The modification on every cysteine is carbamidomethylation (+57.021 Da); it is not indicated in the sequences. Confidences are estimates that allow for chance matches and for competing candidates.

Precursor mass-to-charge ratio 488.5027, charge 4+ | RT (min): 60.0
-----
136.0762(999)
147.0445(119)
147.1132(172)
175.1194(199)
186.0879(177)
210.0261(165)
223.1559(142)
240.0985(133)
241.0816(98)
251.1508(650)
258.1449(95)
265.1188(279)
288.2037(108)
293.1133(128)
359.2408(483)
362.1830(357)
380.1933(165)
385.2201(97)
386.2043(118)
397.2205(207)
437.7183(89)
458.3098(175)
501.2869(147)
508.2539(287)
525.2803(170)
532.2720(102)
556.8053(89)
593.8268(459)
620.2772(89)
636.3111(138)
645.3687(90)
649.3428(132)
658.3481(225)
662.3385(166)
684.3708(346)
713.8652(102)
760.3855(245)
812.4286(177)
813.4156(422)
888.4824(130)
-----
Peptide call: HLEQQEGQLKDLEQQK
ID confidence: 99%
PTMs: none
Formula: C82H135N25O30
Share of listed intensity explained: 46%
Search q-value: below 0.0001
Organism: Homo sapiens
Residues whose order the peaks leave open: H1-L2, G7-Q8, D11-L12, E13-Q15
Annotation:
-----
136.0762(999) <?>
147.0445(119) <?>
147.1132(172) <y(1)>
175.1194(199) <?>
186.0879(177) <int GQ>
210.0261(165) <?>
223.1559(142) <a(2)>
240.0985(133) <?>
241.0816(98) <?>
251.1508(650) <b(2)>
258.1449(95) <y(2)-NH3>
265.1188(279) <?>
288.2037(108) <?>
293.1133(128) <?>
359.2408(483) <?>
362.1830(357) <b(3)-H2O>
380.1933(165) <b(3)>
385.2201(97) <y(3)-H2O>
386.2043(118) <y(3)-NH3>
397.2205(207) <?>
437.7183(89) <?>
458.3098(175) <?>
501.2869(147) <y(8)^2>
508.2539(287) <b(4)>
525.2803(170) <?>
532.2720(102) <y(4)>
556.8053(89) <y(9)-NH3^2>
593.8268(459) <y(10)^2>
620.2772(89) <?>
636.3111(138) <b(5)>
645.3687(90) <?>
649.3428(132) <y(11)-H2O^2>
658.3481(225) <y(11)^2>
662.3385(166) <?>
684.3708(346) <?>
713.8652(102) <y(12)-NH3^2>
760.3855(245) <y(6)>
812.4286(177) <?>
813.4156(422) <?>
888.4824(130) <y(7)>
-----

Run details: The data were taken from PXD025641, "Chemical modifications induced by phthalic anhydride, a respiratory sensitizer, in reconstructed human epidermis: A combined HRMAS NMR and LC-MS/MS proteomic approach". Organism of origin: Homo sapiens. Conditions of this sample: material: reconstructed human epidermis. The sample was digested using trypsin. Instrument = Q Exactive HF.